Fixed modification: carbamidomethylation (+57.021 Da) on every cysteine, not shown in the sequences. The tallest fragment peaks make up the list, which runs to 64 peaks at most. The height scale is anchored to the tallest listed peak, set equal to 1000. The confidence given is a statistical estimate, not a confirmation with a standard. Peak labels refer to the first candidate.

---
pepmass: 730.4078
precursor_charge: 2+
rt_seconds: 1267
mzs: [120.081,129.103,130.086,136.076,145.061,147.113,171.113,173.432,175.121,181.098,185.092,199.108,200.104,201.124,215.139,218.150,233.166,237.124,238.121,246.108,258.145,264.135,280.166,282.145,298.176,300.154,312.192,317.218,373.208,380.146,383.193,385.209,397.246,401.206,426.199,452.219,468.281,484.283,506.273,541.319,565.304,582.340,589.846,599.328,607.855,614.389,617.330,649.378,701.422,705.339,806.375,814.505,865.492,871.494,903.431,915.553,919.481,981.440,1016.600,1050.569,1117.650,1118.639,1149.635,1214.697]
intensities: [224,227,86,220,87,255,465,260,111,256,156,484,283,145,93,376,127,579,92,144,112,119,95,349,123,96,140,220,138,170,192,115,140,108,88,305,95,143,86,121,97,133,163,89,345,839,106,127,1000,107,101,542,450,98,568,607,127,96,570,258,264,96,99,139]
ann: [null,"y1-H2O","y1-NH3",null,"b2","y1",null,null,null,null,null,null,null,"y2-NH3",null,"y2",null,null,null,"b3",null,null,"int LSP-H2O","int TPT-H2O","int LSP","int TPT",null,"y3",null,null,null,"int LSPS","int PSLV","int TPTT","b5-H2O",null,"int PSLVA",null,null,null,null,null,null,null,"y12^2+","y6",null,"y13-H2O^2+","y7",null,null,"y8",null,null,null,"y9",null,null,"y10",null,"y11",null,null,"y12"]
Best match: SGTPTTTLSPSLVAK - 99%
Modified residues: none | Explained intensity: 49% | Species: Arabidopsis thaliana | Observed mass: 1458.801 Da

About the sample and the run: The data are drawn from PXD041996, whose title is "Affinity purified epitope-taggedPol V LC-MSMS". Source organism: Arabidopsis thaliana. Sample conditions: strain: T87 cell line; material: cultured cells; genotype: stably expressing 3xFLAG-10xHis-NRPE1 and GFP; extract: anti-FLAG affinity purified Pol V complex; medium: JPL3 medium. The proteins underwent trypsin digestion. The mass spectrometer used was Q Exactive, with HCD as the fragmentation method.